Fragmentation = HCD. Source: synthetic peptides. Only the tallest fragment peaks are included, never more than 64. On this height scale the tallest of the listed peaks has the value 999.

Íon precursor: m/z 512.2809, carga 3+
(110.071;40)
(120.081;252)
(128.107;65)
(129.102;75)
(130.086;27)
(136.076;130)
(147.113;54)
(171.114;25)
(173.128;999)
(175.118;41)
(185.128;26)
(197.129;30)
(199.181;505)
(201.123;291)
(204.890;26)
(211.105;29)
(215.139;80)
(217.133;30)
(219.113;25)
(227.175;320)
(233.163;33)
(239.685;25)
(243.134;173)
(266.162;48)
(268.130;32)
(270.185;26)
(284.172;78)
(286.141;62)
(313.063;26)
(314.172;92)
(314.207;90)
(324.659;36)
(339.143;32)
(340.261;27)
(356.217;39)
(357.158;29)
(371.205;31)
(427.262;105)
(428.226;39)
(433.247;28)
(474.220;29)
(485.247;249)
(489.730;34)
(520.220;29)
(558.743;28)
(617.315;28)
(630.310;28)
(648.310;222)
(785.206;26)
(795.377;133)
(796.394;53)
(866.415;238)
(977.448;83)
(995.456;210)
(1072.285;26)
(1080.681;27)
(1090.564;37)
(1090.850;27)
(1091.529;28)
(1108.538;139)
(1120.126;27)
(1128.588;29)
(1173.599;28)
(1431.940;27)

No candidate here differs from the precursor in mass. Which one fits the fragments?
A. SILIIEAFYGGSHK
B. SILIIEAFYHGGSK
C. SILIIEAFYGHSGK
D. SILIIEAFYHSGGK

Option A. The b and y ions that match come to 13 for A, 10 for B, 11 for C and 10 for D.

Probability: 99%
Marked peaks:
H immonium	110.071
F immonium	120.081
y1-H2O	129.102
y1-NH3	130.086
Y immonium	136.076
y1	147.113
a2	173.128
IL-CO internal	199.181
b2	201.123
IE-CO internal	215.139
AF internal	219.113
IL internal	227.175
IE internal	243.134
y2-H2O	266.162
y2	284.172
IEA internal	314.172
b3	314.207
y6^2	324.659
GGSH internal	339.143
ILI internal	340.261
IIE internal	356.217
y3	371.205
y4	428.226
y5	485.247
y6	648.310
y7	795.377
y8	866.415
y9-H2O	977.448
y9	995.456
y10	1108.538